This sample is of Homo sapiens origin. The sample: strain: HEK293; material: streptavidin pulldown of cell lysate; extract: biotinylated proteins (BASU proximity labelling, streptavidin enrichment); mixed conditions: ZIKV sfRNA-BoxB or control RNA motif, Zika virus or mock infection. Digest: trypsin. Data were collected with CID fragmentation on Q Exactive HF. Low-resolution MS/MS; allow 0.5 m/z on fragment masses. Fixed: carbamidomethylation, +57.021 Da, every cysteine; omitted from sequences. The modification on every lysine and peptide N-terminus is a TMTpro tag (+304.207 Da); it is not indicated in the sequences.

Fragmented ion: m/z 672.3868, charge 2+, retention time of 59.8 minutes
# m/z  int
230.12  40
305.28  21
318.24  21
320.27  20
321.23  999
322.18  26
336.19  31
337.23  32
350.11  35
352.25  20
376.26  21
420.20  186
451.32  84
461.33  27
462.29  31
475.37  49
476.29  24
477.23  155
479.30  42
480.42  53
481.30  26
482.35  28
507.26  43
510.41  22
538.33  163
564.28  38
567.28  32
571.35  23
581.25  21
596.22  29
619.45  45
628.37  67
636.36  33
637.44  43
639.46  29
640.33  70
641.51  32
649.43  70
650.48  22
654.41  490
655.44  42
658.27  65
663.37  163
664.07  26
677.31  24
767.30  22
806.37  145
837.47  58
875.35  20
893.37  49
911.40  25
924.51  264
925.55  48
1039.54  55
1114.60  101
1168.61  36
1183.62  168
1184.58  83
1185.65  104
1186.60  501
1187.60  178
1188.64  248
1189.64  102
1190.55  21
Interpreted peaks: y1+ +K 451.32; y2+ +S 538.33; y5+ +GLE 837.47; y6+ +S 924.51; b1+ +D 420.20; b2+ +S 507.26; b3+ +G 564.28; b4+ +L 677.31; b5+ +E 806.37; b6+ +S 893.37; b6-H2O+ 875.35; a2+ 479.30; prec-H2O++ 663.37; y6+ 13C 925.55
Top hit: DSGLESK (confidence 98%)
PTMs: only the fixed ones
Monoisotopic mass: 1342.7589 Da
Explained intensity: 23%
Protein's organism: Homo sapiens
Order not shown by the fragments: none